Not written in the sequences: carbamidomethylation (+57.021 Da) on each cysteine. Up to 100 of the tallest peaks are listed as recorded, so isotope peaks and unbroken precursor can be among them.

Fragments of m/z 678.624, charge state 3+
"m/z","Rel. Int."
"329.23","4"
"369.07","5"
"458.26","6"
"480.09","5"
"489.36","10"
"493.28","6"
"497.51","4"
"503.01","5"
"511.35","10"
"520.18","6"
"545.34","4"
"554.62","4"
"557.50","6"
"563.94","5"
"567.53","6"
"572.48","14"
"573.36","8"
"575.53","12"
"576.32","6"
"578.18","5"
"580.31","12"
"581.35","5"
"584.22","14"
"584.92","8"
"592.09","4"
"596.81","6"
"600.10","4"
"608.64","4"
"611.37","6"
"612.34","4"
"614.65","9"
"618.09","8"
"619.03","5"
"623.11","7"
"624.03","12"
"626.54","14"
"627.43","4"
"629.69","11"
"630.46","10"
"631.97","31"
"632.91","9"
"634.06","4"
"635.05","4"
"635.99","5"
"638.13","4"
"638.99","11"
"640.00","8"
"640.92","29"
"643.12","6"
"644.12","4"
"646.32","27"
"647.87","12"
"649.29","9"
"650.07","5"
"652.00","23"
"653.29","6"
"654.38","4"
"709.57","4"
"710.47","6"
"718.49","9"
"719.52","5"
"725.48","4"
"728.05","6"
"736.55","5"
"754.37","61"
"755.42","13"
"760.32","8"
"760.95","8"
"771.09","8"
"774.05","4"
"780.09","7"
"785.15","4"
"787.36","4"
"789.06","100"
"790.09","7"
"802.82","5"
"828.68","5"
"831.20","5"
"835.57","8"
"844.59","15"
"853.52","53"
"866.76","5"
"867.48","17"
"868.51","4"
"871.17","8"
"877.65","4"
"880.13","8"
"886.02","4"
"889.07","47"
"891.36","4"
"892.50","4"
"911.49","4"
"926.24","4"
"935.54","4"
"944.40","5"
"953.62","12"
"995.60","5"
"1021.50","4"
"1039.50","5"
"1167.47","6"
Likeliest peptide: GAEAEGGDNSEQLSSSSASTK with a sodium ion in place of a proton (+21.982 Da) (unlocalised)
Estimated probability: 0.90
Competing matches: none
Source protein: IQ motif and SEC7 domain-containing protein 3 (Iqsec3, Q3TES0)
Species: Mus musculus
Matched peaks: 789.06 -> y16^2 | 754.37 -> y8 | 853.52 -> y17^2 | 889.07 -> y18^2 | 631.97 -> b13-H2O^2 | 640.92 -> b13^2 | 867.48 -> y9 | 844.59 -> y17-H2O^2 | 584.22 -> b12^2 | 755.42 -> y8 M+1 | 953.62 -> y19^2 | 580.31 -> y6 | 511.35 -> b11-H2O^2 | 489.36 -> y10-H2O^2 | 649.29 -> y7-H2O | 760.32 -> y15^2 | 880.13 -> y18-H2O^2 | 458.26 -> b5 | 493.28 -> y5 | 1167.47 -> b12 | 1039.50 -> b11 | 995.60 -> y10 | 581.35 -> y6 M+1 | 329.23 -> b4 | 868.51 -> y9 M+1

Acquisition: Species listed for the study: Mus musculus and Rattus norvegicus. Conditions of this sample: material: brain membrane fraction; treatment: control IgG affinity purification; method: Orbitrap Elite, CID top10. Proteolysis was carried out with trypsin. The method of fragmentation was CID. Fragment tolerance: 0.5 m/z.